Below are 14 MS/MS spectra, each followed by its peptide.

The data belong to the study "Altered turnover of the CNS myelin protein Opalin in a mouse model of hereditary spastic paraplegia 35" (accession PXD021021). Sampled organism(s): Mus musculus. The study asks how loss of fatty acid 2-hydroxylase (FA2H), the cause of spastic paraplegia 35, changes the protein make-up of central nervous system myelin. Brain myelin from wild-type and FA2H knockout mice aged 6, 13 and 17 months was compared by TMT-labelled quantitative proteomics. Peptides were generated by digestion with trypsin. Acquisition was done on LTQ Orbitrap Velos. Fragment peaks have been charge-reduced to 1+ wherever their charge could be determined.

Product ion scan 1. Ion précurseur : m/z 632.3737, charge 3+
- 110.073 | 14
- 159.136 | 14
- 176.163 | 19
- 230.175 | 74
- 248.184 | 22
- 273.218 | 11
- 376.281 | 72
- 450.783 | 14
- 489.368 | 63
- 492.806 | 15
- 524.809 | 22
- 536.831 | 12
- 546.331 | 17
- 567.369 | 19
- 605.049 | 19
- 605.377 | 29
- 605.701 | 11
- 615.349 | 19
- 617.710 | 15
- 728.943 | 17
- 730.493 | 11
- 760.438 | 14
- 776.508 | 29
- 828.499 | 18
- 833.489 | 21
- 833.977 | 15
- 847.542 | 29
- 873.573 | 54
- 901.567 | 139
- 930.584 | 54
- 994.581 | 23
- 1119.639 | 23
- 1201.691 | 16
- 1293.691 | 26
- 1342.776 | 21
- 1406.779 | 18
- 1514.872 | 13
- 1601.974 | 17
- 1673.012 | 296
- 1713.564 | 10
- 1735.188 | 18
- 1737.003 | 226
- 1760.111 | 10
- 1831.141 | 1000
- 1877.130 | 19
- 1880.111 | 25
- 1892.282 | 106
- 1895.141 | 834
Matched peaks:
1895.141,parent+
901.567,b4+
230.175,tag ion
376.281,y1+
489.368,y2+
930.584,y6-CH4SO+
873.573,a4+
847.542,y5+
776.508,y4+
1293.691,b7+
994.581,y6+
1119.639,b6+
524.809,b5++
1342.776,b8-CH4SO+
1406.779,b8+
760.438,b9++
273.218,a1+
Top hit: (tmt)-AK(tmt)QDM(ox)AC(pam)LLK(tmt) (fairly confident)
Elemental formula: C74[13C]12H150N17[15N]3O22S2
Backbone bonds with an ion: 6 of 9
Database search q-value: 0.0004
Stretches of unproven order: A1-D4

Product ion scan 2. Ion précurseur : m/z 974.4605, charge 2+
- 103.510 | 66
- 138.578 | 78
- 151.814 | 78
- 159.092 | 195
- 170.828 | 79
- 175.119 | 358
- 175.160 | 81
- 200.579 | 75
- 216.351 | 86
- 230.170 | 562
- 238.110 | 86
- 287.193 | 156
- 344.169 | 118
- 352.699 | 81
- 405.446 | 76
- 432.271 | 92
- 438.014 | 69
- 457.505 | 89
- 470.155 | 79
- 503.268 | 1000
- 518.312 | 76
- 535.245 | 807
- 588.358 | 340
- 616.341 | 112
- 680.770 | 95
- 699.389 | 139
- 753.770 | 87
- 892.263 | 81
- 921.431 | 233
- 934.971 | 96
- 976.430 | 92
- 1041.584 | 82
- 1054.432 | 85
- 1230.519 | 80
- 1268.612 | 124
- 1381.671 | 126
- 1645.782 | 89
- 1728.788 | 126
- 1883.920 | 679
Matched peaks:
503.268,b3+
535.245,y3+
230.170,tag ion
175.119,y1+
921.431,y7+
159.092,immonium W
287.193,b1+
699.389,b5-CH4SO+
344.169,y2-NH3+
Top hit: (tmt)-GTDIM(ox)YTGTLDC(pam)WR (fairly confident)
Elemental formula: C81[13C]4H131N20[15N]O27S2
Backbone bonds with an ion: 5 of 13
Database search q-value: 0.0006
Stretches of unproven order: T2-D3, I4-T7, G8-D11, C12-W13

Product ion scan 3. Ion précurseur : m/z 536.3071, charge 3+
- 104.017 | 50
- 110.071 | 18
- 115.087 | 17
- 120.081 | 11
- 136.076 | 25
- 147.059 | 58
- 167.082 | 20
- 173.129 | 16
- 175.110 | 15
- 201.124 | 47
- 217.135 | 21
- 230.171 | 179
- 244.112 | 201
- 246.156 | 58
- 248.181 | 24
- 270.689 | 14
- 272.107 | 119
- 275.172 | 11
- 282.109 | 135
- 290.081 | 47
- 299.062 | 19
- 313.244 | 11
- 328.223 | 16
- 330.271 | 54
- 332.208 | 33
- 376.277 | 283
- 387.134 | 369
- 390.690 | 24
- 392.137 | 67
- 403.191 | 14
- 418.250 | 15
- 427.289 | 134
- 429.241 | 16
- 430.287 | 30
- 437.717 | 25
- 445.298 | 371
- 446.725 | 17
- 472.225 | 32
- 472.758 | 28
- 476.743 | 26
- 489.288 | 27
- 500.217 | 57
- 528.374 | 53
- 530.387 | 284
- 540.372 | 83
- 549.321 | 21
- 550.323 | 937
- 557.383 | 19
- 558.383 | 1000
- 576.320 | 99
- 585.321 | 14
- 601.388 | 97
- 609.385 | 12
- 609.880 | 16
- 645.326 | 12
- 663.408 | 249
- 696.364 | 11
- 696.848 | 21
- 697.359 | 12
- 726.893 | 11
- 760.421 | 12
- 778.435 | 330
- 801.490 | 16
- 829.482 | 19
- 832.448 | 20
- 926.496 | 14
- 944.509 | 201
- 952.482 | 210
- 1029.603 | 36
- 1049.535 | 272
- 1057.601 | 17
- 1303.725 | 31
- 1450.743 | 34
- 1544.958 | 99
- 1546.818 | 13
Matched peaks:
550.323,y2+
376.277,y1+
663.408,y3+
944.509,b7+
230.171,tag ion
1029.603,a8+
332.208,y3++
1057.601,b8+
926.496,b7-H2O+
760.421,y4-NH3+
Top hit: (tmt)-GMEILGNLC(pam)K(tmt) (fairly confident)
Elemental formula: C64[13C]8H125N15[15N]2O19S2
Backbone bonds with an ion: 3 of 9
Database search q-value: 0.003
Stretches of unproven order: G1-N7

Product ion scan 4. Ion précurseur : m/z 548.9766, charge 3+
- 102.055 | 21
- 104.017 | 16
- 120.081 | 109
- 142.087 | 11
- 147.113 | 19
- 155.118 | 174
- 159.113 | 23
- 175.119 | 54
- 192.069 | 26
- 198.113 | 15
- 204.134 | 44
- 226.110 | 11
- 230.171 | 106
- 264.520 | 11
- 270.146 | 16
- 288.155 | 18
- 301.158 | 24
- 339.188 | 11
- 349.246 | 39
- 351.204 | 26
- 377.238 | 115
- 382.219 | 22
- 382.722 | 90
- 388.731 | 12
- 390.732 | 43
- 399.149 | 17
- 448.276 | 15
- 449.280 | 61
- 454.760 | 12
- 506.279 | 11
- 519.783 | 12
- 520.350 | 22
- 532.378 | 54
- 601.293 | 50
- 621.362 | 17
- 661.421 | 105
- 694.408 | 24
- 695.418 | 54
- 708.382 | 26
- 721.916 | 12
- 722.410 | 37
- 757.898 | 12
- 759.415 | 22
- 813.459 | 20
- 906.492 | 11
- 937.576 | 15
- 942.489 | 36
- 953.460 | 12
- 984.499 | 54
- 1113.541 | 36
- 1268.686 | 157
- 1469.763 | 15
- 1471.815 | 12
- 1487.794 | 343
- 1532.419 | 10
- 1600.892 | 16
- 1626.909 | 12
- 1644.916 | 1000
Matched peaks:
1644.916,parent+
1268.686,y8+
377.238,b1+
120.081,immonium F
230.171,tag ion
661.421,y3+
175.119,y1+
532.378,y2+
984.499,b6+
349.246,a1+
722.410,b4+
1113.541,b7+
759.415,y4-NH3+
102.055,immonium E
621.362,b3+
388.731,y4++
906.492,y5-NH3+
Top hit: (tmt)-FPFTFDEK(tmt)R (confident)
Elemental formula: C73[13C]8H119N15[15N]2O19
Backbone bonds with an ion: 7 of 8
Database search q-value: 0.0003
Stretches of unproven order: P2-F3

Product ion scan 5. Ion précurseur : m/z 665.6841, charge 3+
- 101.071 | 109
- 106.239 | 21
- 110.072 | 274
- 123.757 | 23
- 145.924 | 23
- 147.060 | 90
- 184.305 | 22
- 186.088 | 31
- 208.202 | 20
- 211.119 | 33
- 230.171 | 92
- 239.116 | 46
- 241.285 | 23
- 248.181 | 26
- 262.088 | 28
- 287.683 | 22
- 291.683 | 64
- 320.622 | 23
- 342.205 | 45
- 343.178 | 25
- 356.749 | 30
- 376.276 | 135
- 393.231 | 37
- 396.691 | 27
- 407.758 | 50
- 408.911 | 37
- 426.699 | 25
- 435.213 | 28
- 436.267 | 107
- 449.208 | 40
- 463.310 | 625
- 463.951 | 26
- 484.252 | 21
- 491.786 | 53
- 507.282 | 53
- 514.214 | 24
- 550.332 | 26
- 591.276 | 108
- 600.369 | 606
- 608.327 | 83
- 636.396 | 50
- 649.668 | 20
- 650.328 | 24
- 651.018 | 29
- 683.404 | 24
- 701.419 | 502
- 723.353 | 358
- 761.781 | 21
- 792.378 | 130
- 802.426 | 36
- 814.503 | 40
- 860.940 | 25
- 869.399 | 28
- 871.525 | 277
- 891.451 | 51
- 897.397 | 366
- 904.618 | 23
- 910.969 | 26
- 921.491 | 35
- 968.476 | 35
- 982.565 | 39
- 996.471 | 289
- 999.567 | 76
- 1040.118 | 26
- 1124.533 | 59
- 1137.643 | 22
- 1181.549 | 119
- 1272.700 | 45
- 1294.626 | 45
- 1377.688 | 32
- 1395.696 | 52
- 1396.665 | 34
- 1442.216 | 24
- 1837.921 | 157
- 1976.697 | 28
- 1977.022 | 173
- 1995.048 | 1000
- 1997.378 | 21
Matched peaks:
1995.048,parent+
463.310,y2+
600.369,y3+
701.419,y4+
897.397,b5+
723.353,b4+
996.471,b6+
871.525,y6+
110.072,immonium H
376.276,y1+
1181.549,b8+
101.071,immonium Q
436.267,y6++
230.171,tag ion
608.327,b3+
999.567,y7+
291.683,y3-H2O++
1124.533,b7+
507.282,b2+
491.786,y7-NH3++
1395.696,b10+
407.758,y5++
239.116,int(TH)
1272.700,y9+
342.205,y4-H2O++
1294.626,b9+
814.503,y5+
982.565,y7-NH3+
393.231,b1+
968.476,a6+
211.119,int(TH-CO)
1377.688,b10-H2O+
186.088,int(QG)
683.404,y4-H2O+
Top hit: (tmt)-YNTDC(pam)VQGLTHSK(tmt) (confident)
Elemental formula: C80[13C]8H141N21[15N]2O27S
Backbone bonds with an ion: 12 of 12
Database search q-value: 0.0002
Stretches of unproven order: none

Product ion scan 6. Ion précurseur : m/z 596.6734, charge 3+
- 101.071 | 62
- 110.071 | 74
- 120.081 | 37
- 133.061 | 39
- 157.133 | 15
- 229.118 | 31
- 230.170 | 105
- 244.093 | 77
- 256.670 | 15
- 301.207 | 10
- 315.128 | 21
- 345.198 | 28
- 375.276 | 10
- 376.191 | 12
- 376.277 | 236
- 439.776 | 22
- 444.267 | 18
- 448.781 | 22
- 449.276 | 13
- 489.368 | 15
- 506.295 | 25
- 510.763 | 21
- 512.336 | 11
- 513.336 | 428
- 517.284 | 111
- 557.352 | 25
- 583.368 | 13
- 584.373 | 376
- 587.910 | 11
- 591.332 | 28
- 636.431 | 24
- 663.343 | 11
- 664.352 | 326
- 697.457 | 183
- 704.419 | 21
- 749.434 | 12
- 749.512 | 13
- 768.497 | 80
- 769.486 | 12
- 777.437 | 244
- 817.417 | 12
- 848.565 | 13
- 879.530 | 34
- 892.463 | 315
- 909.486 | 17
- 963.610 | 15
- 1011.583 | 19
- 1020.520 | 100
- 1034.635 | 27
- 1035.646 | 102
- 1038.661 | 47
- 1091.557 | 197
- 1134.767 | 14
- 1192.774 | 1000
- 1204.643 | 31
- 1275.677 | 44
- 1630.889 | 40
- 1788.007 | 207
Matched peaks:
513.336,y2+
584.373,y3+
664.352,b4+
892.463,b6+
777.437,b5+
376.277,y1+
1788.007,parent+
1091.557,b8+
697.457,y4+
517.284,b3+
230.170,tag ion
1020.520,b7+
768.497,y5+
244.093,int(DQ)
110.071,immonium H
101.071,immonium Q
1275.677,b10+
120.081,immonium F
879.530,y6-NH3+
1204.643,b9+
229.118,int(ID)
506.295,y7++
448.781,y6++
315.128,int(DQA)
1011.583,y7+
376.191,int(DFI)
301.207,b1+
Top hit: (tmt)-ATDFIDQALAHK(tmt) (confident)
Elemental formula: C75[13C]8H132N18[15N]2O23
Backbone bonds with an ion: 10 of 11
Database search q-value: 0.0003
Stretches of unproven order: T2-D3

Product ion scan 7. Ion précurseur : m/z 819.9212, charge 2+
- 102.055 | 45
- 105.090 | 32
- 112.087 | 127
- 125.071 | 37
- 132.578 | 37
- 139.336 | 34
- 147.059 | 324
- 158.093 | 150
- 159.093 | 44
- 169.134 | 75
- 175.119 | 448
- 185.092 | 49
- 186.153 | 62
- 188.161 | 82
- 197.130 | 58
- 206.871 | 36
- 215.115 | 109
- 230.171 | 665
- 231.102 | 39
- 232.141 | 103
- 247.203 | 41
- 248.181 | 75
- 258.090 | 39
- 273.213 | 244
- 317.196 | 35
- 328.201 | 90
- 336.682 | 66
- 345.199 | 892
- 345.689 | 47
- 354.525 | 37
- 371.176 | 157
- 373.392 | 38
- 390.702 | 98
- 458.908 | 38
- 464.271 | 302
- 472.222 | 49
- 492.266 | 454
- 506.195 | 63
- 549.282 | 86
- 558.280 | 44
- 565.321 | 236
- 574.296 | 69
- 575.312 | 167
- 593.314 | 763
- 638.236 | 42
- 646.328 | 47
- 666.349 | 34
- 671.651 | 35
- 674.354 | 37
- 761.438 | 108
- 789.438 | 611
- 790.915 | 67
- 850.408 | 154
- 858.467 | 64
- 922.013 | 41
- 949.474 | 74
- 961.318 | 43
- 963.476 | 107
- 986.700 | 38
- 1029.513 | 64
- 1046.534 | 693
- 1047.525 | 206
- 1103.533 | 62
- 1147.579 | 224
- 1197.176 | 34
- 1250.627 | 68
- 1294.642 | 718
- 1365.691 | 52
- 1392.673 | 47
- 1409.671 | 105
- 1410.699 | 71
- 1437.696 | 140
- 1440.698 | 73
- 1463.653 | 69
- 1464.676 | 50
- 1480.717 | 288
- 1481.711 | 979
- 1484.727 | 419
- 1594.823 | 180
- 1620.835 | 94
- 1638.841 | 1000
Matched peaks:
1638.841,parent+
345.199,b1+
593.314,b3+
1294.642,b9+
1046.534,y9+
230.171,tag ion
789.438,b5+
492.266,b2+
175.119,y1+
464.271,a2+
565.321,a3+
1147.579,y10+
575.312,y5+
371.176,int(PVC(pam))
850.408,y7+
158.093,y1-NH3+
112.087,immonium R-NH3
215.115,y2-NH3+
761.438,a5+
963.476,b6+
232.141,y2+
328.201,y3-NH3+
169.134,int(PV-CO)
949.474,y8+
574.296,y10++
1029.513,y9-NH3+
506.195,int(C(pam)TTE)
197.130,int(PV)
472.222,int(TPVC(pam))
102.055,immonium E
558.280,y5-NH3+
Top hit: (tmt)-DFTPVC(pam)TTELGR (confident)
Elemental formula: C68[13C]4H116N17[15N]O23S
Backbone bonds with an ion: 10 of 11
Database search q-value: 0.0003
Stretches of unproven order: T8-E9

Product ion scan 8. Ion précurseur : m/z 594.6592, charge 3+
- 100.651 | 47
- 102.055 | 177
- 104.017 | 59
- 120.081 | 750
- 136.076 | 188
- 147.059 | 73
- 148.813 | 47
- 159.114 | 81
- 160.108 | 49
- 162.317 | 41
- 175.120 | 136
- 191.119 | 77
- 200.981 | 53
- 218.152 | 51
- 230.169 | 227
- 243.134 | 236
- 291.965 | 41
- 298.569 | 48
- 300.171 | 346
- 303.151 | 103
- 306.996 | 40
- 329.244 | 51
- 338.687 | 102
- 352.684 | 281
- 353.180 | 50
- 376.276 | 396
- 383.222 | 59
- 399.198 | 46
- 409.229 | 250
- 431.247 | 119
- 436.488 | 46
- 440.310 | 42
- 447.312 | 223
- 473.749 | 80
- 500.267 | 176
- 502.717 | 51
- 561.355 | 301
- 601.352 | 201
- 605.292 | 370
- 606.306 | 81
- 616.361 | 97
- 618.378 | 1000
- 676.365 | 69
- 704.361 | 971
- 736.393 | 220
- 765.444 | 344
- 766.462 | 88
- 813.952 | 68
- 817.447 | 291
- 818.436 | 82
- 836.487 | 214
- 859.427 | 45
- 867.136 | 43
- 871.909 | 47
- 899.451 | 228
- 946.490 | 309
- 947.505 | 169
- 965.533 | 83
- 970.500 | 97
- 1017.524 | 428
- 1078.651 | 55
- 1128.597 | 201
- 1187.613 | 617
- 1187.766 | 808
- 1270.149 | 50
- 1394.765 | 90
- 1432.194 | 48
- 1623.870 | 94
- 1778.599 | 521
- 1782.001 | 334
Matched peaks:
618.378,y4+
704.361,b4+
120.081,immonium F
1017.524,b7+
376.276,y1+
605.292,b3+
765.444,y5+
946.490,b6+
561.355,y3+
817.447,b5+
243.134,int(LE)
230.169,tag ion
447.312,y2+
836.487,y6+
601.352,y4-NH3+
102.055,immonium E
947.505,y7-H2O+
431.247,b2+
965.533,y7+
676.365,y10++
383.222,y5++
Top hit: (tmt)-SNC(pam)VLEAFGNAK(tmt) (confident)
Elemental formula: C72[13C]8H130N18[15N]2O23S
Backbone bonds with an ion: 10 of 11
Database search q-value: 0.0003
Stretches of unproven order: S1-N2

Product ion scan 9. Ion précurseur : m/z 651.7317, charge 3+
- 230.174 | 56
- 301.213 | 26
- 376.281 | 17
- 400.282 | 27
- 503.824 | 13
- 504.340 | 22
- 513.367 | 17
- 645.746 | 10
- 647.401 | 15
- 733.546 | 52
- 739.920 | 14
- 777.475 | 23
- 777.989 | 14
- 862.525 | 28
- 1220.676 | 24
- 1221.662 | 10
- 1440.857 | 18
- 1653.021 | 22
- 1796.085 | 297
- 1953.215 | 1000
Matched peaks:
1953.215,parent+
230.174,tag ion
733.546,y2+
400.282,b2+
301.213,b1+
1220.676,b9+
777.475,y9++
1653.021,y10+
1440.857,y8+
513.367,b3+
376.281,y1+
647.401,y7++
503.824,y5++
645.746,parent-H2O+++
Top hit: (tmt)-AVIFC(pam)LSADK(tmt)K(tmt) (fairly confident)
Elemental formula: C81[13C]12H156N17[15N]3O22S
Backbone bonds with an ion: 7 of 10
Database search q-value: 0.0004
Stretches of unproven order: C5-L6, S7-D9

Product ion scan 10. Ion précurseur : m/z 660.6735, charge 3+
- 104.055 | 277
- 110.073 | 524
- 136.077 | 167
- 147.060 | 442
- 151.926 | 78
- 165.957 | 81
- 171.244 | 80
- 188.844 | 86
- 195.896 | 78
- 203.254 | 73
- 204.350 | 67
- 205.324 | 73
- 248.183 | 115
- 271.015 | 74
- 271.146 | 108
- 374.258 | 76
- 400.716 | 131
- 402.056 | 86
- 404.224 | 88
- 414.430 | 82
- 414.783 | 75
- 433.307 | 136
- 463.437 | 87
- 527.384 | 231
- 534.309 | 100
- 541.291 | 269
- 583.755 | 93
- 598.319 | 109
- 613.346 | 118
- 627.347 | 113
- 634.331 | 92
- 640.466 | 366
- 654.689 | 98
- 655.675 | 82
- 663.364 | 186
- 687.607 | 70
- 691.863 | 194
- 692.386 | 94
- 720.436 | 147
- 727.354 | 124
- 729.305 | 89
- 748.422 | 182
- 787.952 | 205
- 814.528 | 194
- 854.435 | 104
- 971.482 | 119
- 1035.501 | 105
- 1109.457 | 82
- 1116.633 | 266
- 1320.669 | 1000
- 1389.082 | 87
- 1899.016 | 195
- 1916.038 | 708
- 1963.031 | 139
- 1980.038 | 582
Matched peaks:
1980.038,parent+
110.073,immonium H
640.466,b4+
104.055,immonium M
1116.633,b8+
527.384,b3+
814.528,b5+
691.863,b10++
748.422,b11++
136.077,immonium Y
727.354,y5+
971.482,y8-CH4SO+
627.347,b9++
598.319,y4+
1035.501,y8+
534.309,y4-CH4SO+
654.689,parent-H2O+++
583.755,y9++
Top hit: (tmt)-ILALC(pam)MGNHELYM(ox)R (fairly confident)
Elemental formula: C83[13C]4H143N22[15N]O23S3
Backbone bonds with an ion: 8 of 13
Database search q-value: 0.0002
Stretches of unproven order: I1-A3, G7-N8, Y12-R14

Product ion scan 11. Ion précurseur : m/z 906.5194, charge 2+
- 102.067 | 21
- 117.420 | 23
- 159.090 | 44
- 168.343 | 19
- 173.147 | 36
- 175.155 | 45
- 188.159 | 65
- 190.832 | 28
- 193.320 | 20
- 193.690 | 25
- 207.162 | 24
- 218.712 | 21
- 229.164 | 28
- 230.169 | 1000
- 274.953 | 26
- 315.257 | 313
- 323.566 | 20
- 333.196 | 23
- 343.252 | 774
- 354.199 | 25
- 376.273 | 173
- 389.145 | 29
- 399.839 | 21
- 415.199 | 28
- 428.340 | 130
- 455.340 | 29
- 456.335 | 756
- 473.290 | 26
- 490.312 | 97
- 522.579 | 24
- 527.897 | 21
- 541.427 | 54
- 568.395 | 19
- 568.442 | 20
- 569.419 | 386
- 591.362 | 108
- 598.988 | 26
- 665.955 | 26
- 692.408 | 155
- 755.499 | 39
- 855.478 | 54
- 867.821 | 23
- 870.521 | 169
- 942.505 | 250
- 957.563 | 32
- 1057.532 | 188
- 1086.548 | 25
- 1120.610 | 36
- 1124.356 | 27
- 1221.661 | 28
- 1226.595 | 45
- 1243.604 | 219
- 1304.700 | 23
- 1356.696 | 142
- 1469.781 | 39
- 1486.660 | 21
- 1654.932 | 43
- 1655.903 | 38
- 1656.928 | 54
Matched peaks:
230.169,tag ion
343.252,b1+
456.335,b2+
569.419,b3+
315.257,a1+
942.505,y6+
1243.604,y8+
1057.532,y7+
376.273,y1+
870.521,b5+
692.408,y4+
1356.696,y9+
428.340,a2+
591.362,y3+
490.312,y2+
855.478,y5+
541.427,a3+
1226.595,y8-NH3+
159.090,immonium W
755.499,b4+
1469.781,y10+
1120.610,b7+
957.563,b6+
389.145,int(WDS)
1221.661,b8+
473.290,y2-NH3+
1304.700,b9-H2O+
Top hit: (tmt)-LIIWDSYTTNK(tmt) (confident)
Elemental formula: C79[13C]8H136N16[15N]2O23
Backbone bonds with an ion: 10 of 10
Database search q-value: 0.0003
Stretches of unproven order: none

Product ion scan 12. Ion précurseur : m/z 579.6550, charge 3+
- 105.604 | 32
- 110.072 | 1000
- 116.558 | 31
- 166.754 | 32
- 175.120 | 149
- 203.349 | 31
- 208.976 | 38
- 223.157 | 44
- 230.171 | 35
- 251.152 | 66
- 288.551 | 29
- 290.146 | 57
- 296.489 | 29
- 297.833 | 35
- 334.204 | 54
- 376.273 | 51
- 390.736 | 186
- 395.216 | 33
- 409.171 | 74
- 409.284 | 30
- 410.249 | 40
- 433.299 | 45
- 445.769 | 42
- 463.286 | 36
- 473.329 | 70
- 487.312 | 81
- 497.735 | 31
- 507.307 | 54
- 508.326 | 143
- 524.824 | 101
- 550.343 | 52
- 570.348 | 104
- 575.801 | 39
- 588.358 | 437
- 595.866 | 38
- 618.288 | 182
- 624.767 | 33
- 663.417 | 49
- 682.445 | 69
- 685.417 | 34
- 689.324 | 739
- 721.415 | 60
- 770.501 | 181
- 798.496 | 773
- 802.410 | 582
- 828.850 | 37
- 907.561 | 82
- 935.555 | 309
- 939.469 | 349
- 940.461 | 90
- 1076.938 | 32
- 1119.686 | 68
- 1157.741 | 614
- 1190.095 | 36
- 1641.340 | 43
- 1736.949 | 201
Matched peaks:
110.072,immonium H
798.496,b6+
689.324,y6+
802.410,y7+
588.358,b4+
939.469,y8+
935.555,b7+
1736.949,parent+
618.288,y5+
770.501,a6+
175.120,y1+
570.348,b4-H2O+
524.824,b8++
907.561,a7+
487.312,b3+
1119.686,b9+
251.152,int(LH)
290.146,y2+
223.157,int(LH-CO)
595.866,b10++
230.171,tag ion
685.417,b5+
Top hit: (tmt)-SGLTPLHLAAQEDR (confident)
Elemental formula: C72[13C]4H126N21[15N]O24
Backbone bonds with an ion: 10 of 13
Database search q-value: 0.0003
Stretches of unproven order: S1-L3, Q11-E12

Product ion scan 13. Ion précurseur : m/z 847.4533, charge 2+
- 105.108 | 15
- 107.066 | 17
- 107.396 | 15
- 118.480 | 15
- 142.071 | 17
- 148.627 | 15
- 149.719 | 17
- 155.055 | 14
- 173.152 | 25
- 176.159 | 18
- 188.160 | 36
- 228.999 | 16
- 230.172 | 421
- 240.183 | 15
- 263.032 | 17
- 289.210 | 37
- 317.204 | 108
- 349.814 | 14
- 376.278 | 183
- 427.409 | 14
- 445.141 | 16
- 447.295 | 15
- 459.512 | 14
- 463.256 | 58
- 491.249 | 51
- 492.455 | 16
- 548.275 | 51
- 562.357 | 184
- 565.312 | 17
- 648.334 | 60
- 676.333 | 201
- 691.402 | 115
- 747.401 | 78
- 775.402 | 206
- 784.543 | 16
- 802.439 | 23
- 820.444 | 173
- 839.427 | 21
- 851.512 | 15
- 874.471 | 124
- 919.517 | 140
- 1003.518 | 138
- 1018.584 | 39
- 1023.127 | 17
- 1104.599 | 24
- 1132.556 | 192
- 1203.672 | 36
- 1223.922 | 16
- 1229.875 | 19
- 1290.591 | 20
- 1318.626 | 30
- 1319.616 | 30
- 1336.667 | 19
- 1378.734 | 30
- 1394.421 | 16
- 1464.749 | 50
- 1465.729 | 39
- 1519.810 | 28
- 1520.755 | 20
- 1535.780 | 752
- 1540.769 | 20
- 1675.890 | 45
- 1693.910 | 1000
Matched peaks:
1693.910,parent+
230.172,tag ion
775.402,b5+
676.333,b4+
1132.556,b8+
562.357,y2+
376.278,y1+
820.444,y4+
919.517,y5+
1003.518,b7+
874.471,b6+
691.402,y3+
317.204,b1+
747.401,a5+
648.334,a4+
463.256,a2+
491.249,b2+
548.275,b3+
1018.584,y6+
289.210,a1+
1203.672,y8+
1318.626,b9+
802.439,y4-H2O+
565.312,y7-NH3++
Top hit: (tmt)-SC(pam)GQVVEEWK(tmt) (confident)
Elemental formula: C69[13C]8H122N16[15N]2O22S
Backbone bonds with an ion: 9 of 9
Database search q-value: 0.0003
Stretches of unproven order: none

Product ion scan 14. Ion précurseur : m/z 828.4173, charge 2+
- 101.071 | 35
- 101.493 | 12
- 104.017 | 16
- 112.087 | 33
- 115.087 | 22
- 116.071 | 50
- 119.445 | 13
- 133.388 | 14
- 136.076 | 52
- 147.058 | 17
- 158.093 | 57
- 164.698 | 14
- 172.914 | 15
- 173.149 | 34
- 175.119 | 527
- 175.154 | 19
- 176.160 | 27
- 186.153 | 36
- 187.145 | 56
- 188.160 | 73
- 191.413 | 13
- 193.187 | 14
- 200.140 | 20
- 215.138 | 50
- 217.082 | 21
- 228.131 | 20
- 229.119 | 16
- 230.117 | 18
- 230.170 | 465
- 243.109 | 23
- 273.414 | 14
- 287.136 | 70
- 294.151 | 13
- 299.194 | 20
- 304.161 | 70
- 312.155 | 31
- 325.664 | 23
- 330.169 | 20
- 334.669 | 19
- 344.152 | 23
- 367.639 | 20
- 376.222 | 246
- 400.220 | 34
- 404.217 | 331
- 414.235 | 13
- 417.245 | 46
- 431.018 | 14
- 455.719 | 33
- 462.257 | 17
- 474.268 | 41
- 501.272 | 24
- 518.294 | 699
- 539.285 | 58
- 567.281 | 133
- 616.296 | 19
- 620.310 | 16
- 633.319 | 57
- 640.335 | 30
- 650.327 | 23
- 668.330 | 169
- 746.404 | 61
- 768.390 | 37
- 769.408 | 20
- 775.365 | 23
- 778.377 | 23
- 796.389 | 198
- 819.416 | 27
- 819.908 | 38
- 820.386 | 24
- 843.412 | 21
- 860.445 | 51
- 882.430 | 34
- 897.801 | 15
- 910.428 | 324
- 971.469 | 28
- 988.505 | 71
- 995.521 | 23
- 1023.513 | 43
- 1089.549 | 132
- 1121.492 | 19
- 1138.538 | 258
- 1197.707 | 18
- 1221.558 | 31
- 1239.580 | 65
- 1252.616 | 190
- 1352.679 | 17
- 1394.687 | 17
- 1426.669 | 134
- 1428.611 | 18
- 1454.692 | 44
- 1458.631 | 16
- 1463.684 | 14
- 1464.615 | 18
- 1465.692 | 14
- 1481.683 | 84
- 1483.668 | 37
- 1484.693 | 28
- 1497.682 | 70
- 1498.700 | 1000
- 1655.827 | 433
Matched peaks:
518.294,y4+
175.119,y1+
230.170,tag ion
1655.827,parent+
404.217,b1+
910.428,b5+
1138.538,b7+
376.222,a1+
796.389,b4+
1252.616,y10+
668.330,b3+
567.281,b2+
1089.549,y9+
988.505,y8+
287.136,y2-NH3+
304.161,y2+
1239.580,b8+
746.404,y6+
539.285,a2+
633.319,y5+
158.093,y1-NH3+
187.145,int(TL-CO)
136.076,immonium Y
860.445,y7+
215.138,int(TL)
417.245,y3+
1023.513,b6+
819.908,parent-NH3++
768.390,a4+
101.071,immonium Q
400.220,y3-NH3+
882.430,a5+
112.087,immonium R-NH3
312.155,int(IDT-H2O)
640.335,a3+
971.469,y8-NH3+
819.416,parent-H2O++
501.272,y4-NH3+
995.521,a6+
243.109,int(QN)
778.377,b4-H2O+
217.082,int(DT)
843.412,y7-NH3+
330.169,int(IDT)
616.296,y5-NH3+
1352.679,b9+
229.119,int(ID)
Top hit: (tmt)-C(pam)YTQNIDTLER (confident)
Elemental formula: C67[13C]4H115N18[15N]O24S
Backbone bonds with an ion: 10 of 10
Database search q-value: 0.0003
Stretches of unproven order: none